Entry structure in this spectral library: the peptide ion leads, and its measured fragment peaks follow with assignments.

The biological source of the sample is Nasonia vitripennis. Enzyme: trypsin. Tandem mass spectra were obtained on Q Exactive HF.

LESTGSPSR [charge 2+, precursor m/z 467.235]
1. 65.012: 1
2. 70.066: 2 [imm P]
3. 72.081: 16
4. 74.061: 10 [imm T]
5. 84.045: 2 [imm E-H2O]
6. 84.081: 15
7. 85.508: 1
8. 86.097: 100 [imm L/I]
9. 102.055: 6 [imm E]
10. 103.635: 2
11. 110.071: 12
12. 119.082: 11
13. 120.081: 10
14. 129.102: 23
15. 130.086: 7
16. 143.081: 2
17. 147.112: 15
18. 161.092: 3 [ST-CO internal]
19. 171.076: 5 [ST-H2O internal]
20. 175.119: 7 [y1]
21. 189.087: 3 [ST internal]
22. 193.052: 2
23. 195.076: 5
24. 197.128: 3
25. 202.118: 2
26. 215.139: 85 [a2]
27. 218.149: 9
28. 230.113: 18
29. 233.165: 10
30. 234.144: 2
31. 243.134: 56 [b2]
32. 275.123: 5
33. 285.132: 2
34. 293.650: 2 [y6-H2O 2+]
35. 312.154: 2 [b3-H2O]
36. 328.160: 6
37. 330.167: 6 [b3]
38. 336.166: 7
39. 342.180: 4 [y3-NH3]
40. 347.202: 2
41. 359.205: 12 [y3]
42. 392.685: 2
43. 398.214: 3
44. 409.700: 3
45. 457.745: 2
46. 458.732: 3
47. 503.256: 31 [y5]
48. 534.265: 6
49. 547.316: 2
50. 604.308: 18 [y6]
51. 634.354: 12
52. 655.315: 6
53. 671.323: 8
54. 672.316: 2 [b7]
55. 673.323: 6 [y7-H2O]
56. 691.336: 87 [y7]
57. 693.330: 2
58. 705.388: 22
59. 714.388: 2
60. 785.362: 2
61. 820.373: 3 [y8]
Estimated probability: 0.99